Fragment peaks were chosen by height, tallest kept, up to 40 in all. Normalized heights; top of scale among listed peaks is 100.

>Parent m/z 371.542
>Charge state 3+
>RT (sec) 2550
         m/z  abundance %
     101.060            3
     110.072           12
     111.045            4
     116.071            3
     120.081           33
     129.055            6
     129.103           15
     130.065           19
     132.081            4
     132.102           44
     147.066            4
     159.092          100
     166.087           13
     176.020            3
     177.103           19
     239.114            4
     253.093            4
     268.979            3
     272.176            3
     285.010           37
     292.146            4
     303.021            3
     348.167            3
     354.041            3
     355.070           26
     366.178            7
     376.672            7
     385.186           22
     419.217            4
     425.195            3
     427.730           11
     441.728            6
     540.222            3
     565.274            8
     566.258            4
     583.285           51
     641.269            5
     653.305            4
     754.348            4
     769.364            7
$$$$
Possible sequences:
#1 KTDTHWLVL (near certain, 99%)
Elemental formula: C52H81N13O14; Matched intensity: 53%; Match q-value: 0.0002; Precursor neutral mass: 1111.604 Da; Order not fixed by the main ion series: K1-H5
Peaks accounted for: imm. H at 110.072, y(1) at 132.102, imm. W at 159.092, internal TH at 239.114, b(5)^2 at 292.146, b(6)-NH3^2 at 376.672, b(6)^2 at 385.186, internal THW at 425.195, b(7)^2 at 441.728, internal DTHW at 540.222, b(5)-H2O at 565.274, b(5)-NH3 at 566.258, b(5) at 583.285, b(6) at 769.364

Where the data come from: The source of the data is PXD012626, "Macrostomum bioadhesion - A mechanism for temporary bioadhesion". In terms of species, the sample is from Macrostomum lignano. Sample conditions: strain: DV1; material: tail tissue; extract: deglycosylated. The peptides result from digestion with Lys-N. Fragmentation: HCD; instrument: Q Exactive.